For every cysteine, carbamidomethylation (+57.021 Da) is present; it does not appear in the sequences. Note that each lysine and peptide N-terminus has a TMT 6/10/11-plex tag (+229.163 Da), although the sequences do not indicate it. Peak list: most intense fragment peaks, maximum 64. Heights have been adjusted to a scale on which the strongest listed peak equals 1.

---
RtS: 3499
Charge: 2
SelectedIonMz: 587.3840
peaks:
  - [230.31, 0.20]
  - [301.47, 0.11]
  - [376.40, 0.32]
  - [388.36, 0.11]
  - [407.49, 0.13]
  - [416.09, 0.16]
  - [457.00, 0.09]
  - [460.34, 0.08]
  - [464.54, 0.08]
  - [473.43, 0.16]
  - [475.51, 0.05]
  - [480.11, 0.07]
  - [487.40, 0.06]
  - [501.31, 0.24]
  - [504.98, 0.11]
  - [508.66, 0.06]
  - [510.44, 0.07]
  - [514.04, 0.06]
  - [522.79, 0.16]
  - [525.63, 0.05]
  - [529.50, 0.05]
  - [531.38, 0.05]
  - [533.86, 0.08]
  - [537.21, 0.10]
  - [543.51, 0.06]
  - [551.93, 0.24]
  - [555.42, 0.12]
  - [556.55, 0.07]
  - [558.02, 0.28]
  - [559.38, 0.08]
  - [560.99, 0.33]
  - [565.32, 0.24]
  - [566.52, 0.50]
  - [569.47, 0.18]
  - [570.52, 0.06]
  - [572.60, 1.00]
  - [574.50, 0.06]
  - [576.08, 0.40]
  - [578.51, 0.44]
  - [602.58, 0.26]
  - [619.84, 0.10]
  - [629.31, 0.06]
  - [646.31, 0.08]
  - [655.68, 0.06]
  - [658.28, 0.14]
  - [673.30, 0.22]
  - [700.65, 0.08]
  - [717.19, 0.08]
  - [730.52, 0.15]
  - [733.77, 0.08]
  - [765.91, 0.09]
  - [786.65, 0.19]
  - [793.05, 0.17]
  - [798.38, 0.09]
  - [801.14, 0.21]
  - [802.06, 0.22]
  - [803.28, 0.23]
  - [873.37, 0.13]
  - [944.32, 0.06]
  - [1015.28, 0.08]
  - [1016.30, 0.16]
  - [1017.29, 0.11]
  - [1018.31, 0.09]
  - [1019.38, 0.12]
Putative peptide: ASLTPVK, weak; or ASITPVK, weak
I/L variants: identical fragment masses.
Measured neutral mass: 1172.753 Da
Matched peaks (best match): 376.40: y1, 475.51: y2, 572.60: y3, 786.65: y5, 301.47: b1, 388.36: b2, 501.31: b3, 602.58: b4, 555.42: y3-NH3, 655.68: y4-H2O, 473.43: a3, 574.50: a4, 578.51: parent-H2O++

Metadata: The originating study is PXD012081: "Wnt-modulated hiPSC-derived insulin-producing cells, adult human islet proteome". Sample: Homo sapiens. Sample details: run type: fraction series; material: hiPSC-derived pancreatic endocrine cells and adult pancreatic islets (mixed in TMT pool); extract: basic pH reversed-phase peptide fraction. The enzyme used for digestion was trypsin. Instrument used: Orbitrap Fusion. Fragmentation used: CID. MS2 resolution: low (0.5 m/z tolerance).